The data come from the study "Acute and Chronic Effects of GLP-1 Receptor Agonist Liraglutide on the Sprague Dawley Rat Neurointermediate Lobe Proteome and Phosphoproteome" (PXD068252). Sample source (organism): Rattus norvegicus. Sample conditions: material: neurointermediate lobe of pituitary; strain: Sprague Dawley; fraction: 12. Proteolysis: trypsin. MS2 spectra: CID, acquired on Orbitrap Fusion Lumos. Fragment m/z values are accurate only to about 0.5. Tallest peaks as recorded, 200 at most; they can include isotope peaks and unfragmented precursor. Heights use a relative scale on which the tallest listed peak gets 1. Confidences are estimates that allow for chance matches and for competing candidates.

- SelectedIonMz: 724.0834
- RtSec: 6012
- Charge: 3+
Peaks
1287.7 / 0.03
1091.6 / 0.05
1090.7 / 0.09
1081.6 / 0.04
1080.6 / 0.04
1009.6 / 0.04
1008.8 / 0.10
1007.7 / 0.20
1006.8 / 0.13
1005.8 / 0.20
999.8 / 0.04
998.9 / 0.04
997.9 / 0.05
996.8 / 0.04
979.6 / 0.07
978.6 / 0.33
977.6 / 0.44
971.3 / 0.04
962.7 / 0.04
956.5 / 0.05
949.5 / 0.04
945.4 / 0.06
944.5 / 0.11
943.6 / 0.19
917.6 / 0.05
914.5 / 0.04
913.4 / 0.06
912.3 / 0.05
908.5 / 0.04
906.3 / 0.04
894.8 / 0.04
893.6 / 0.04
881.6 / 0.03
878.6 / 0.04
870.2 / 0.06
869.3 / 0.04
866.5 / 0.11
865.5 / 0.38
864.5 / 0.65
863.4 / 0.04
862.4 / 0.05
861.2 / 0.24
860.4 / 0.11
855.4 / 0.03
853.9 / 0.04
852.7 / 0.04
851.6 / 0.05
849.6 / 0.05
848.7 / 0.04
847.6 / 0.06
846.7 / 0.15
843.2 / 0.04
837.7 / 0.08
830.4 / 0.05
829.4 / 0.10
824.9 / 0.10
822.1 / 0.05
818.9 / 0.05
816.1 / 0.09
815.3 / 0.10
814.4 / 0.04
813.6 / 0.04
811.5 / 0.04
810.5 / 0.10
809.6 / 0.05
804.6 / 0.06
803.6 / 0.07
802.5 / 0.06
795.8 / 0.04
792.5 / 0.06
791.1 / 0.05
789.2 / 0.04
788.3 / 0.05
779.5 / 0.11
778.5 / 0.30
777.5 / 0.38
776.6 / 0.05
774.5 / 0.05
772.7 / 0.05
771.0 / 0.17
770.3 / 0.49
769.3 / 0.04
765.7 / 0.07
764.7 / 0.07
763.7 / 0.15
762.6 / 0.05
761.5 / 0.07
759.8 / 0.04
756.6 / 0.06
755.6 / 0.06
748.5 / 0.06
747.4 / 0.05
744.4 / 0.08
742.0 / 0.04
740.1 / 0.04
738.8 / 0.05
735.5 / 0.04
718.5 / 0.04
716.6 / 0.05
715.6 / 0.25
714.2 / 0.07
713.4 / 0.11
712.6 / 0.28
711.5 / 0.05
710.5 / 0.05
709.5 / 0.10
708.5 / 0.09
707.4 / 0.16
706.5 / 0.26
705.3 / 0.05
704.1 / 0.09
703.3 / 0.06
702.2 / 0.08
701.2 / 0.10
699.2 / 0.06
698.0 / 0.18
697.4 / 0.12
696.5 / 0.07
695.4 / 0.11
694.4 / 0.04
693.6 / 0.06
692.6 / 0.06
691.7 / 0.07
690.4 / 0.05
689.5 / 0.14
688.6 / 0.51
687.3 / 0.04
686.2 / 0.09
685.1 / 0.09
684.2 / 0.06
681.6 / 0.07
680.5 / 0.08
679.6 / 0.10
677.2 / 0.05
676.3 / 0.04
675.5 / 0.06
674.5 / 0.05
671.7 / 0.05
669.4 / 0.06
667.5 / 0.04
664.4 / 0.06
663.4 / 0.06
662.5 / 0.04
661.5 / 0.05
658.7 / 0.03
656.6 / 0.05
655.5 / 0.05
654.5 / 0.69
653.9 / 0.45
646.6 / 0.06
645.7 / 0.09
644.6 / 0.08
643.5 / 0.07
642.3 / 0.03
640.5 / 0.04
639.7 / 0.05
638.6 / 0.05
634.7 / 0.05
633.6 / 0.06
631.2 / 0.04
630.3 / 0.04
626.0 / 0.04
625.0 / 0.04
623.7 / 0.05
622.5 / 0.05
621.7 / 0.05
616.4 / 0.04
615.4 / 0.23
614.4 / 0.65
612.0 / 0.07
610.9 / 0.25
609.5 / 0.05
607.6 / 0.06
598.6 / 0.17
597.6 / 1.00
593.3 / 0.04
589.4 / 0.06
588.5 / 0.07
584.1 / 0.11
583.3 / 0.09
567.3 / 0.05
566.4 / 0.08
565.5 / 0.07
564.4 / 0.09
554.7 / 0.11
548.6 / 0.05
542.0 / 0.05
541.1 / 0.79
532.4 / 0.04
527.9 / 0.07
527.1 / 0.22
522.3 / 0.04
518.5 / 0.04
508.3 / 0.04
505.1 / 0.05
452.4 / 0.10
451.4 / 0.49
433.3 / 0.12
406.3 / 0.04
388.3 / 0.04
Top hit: [TMTpro]-QPLWNHLLSYYK[TMTpro]
Confidence: secure, 99%
Formula: C92[13C]14H158N20[15N]4O24 | Calculated mass: 2169.2232 Da | Share of listed intensity explained: 33% | Organism: Rattus norvegicus | Observed mass: 2169.228 Da
Identified fragments:
- 433.3: b_1 or y_1-H2O
- 451.4: y_1
- 452.4: y_1+i
- 541.1: b_6^2
- 597.6: b_7^2
- 614.4: y_2
- 643.5: b_3
- 653.9: b_8^2
- 688.6: b_9-H2O^2
- 697.4: b_9^2
- 777.5: y_3
- 864.5: y_4
- 865.5: y_4+i
- 943.6: b_5
- 944.5: b_5+i
- 977.6: y_5
- 978.6: y_5+i
- 1090.7: y_6
- 1091.6: y_6+i